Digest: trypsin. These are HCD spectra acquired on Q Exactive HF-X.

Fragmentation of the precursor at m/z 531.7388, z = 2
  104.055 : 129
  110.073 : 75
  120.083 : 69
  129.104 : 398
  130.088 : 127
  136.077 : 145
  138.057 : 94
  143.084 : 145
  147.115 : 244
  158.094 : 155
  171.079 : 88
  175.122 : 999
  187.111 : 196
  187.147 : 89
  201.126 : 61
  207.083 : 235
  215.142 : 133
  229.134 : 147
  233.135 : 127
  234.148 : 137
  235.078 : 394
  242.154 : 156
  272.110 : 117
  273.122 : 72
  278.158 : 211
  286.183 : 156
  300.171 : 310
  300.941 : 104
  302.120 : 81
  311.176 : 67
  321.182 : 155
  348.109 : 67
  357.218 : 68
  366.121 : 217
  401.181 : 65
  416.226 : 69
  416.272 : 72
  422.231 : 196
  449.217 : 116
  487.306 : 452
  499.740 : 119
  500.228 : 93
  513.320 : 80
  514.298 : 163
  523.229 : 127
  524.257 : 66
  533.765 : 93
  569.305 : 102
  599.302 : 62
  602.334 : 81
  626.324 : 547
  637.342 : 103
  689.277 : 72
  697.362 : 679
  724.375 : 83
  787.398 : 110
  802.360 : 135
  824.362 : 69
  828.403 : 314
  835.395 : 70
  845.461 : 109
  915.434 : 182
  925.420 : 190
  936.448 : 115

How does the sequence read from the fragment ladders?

In neutral form, the 2+ precursor at m/z 531.7388 has a mass of 1061.463 Da.

The y-ion series, read from the C-terminus, with a start of 19.018 (water plus a proton):
y1 147.115: +128.097 = K
y2 234.148: +87.033 = S
y3 321.182: +87.034 = S
y4 422.231: +101.049 = T
y5 569.305: +147.074 = F
y6 626.324: +57.019 = G
y7 697.362: +71.038 = A
y8 828.403: +131.041 = M
y9 915.434: +87.031 = S
Mass difference, last y ion to MH+: 147.04 = M(+15.99)

b ions: N-terminus first, starting mass one proton (1.007):
b2 235.078: +234.071 = a gap consistent with M(+15.99) + S
b3 366.121: +131.043 = M

Peptide: M[+15.9949]SMAGFTSSK | calculated mass: 1061.452 Da.

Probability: 90%
Ion assignments: immonium M (104.055), immonium F (120.083), y1-H2O (129.104), y1-NH3 (130.088), y1 (147.115), b2-CH4SO (171.079), a2 (207.083), y2 (234.148), b2 (235.078), b3-CH4SO (302.120), y3 (321.182), b3-H2O (348.109), b3 (366.121), y4 (422.231), y9-H2O^2 (449.217), prec-CH4SO^2 (499.740), prec-NH3^2 (523.229), y5 (569.305), y6 (626.324), y7 (697.362), y8 (828.403), y9 (915.434)